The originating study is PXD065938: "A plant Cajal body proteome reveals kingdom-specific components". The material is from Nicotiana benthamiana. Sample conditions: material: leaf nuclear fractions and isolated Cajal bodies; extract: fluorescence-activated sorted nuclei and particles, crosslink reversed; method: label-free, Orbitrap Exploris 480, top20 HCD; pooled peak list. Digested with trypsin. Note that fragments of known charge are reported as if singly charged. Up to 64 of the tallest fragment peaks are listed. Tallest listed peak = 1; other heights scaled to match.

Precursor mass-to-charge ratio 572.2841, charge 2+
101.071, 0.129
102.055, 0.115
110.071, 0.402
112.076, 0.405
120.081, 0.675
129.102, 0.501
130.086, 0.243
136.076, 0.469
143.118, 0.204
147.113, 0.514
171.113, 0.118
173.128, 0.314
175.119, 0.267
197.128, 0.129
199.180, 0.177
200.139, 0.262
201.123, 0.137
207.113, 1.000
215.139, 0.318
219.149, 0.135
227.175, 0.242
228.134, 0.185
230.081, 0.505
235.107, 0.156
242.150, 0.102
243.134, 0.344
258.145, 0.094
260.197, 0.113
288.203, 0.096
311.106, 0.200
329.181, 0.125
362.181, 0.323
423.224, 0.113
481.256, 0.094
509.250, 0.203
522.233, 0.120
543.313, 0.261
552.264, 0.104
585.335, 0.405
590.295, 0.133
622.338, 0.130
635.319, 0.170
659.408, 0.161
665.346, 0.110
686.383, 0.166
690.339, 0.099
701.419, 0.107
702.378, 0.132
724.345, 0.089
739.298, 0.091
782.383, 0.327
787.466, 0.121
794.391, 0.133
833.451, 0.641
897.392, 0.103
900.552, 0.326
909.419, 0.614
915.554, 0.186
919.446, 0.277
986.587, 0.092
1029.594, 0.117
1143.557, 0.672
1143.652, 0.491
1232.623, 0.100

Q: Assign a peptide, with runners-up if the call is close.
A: (pyro)-QIHFLC(cam)SQK
Confidence in the match: 99%

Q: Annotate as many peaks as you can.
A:
* 147.113 = y1
* 522.233 = y4
* 635.319 = y5
* 782.383 = y6
* 919.446 = y7
* 362.181 = b3
* 509.250 = b4
* 622.338 = b5
* 129.102 = y1-H2O
* 130.086 = y1-NH3
* 258.145 = y2-NH3
* 207.113 = b2-H2O
* 197.128 = a2
* 481.256 = a4
* 1143.557 = precursor
* 101.071 = Q immonium
* 110.071 = H immonium
* 120.081 = F immonium

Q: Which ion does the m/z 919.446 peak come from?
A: Peak at m/z 919.446, assigned y7: the last 7 residues (HFLCSQK), charge 1+.

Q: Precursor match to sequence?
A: The calculated value is m/z 572.2844, and the resulting error is -0.5 ppm.

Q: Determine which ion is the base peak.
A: m/z: 207.113 | Ion: b2-H2O | Description: the first 2 residues (QI), charge 1+ after loss of water